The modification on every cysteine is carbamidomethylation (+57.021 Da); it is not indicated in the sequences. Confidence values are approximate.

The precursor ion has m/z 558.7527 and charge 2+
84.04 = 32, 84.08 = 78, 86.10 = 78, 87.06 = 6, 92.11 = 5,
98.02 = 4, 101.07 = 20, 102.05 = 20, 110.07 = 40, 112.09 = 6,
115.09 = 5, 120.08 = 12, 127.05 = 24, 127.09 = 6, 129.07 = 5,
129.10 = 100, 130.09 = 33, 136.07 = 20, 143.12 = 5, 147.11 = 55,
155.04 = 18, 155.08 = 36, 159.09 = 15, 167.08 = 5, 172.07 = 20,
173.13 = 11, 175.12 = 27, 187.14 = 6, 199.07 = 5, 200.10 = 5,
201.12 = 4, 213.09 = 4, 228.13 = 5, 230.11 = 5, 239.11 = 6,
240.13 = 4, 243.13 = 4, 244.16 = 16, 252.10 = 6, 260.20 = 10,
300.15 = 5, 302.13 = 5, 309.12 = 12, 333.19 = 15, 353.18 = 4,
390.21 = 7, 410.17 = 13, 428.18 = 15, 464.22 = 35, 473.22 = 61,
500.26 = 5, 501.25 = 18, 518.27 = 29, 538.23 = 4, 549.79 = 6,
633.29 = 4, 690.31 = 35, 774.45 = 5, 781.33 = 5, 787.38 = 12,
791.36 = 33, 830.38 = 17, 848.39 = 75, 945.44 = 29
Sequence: GNPGTGDQGWK (fairly high)
Modifications: none; Formula: C47H69N15O17; Calculated monoisotopic mass: 1115.4996 Da; Cleavages seen: 9 of 10; Protein: RNA helicase (MEDL_554, A0A8S3PNU5); Neutral mass: 1115.491 Da; Order taken from the database: G1-N2
Labelled peaks:
- y1+, 147.11
- y2+, 333.19
- y3+, 390.21
- y4+, 518.27
- y5+, 633.29
- y6+, 690.31
- y7+, 791.36
- y8+, 848.39
- y9+, 945.44
- y9++, 473.22
- b2+, 172.07
- y1-H2O+, 129.10
- y1-NH3+, 130.09
- y4-H2O+, 500.26
- y4-NH3+, 501.25
- y8-H2O+, 830.38
- y9-H2O++, 464.22
- b2-NH3+, 155.04
- b3-NH3+, 252.10
- b4-NH3+, 309.12
- b5-NH3+, 410.17
- int PG-CO, 127.09
- int PG, 155.08
- int PGTGD, 428.18
- imm(Q-NH3), 84.04
- imm(K-NH3), 84.08
- imm(N), 87.06
- imm(Q), 101.07
- imm(W), 159.09

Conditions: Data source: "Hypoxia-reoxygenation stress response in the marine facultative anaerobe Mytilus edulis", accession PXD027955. Source organism: Mytilus edulis. Recorded for this sample: material: digestive gland mitochondria; extract: phosphoprotein enrichment; treatment: hypoxia-reoxygenation (10 min anoxia, 15 min reoxygenation). The digest was prepared with trypsin. The spectra were recorded on Q Exactive.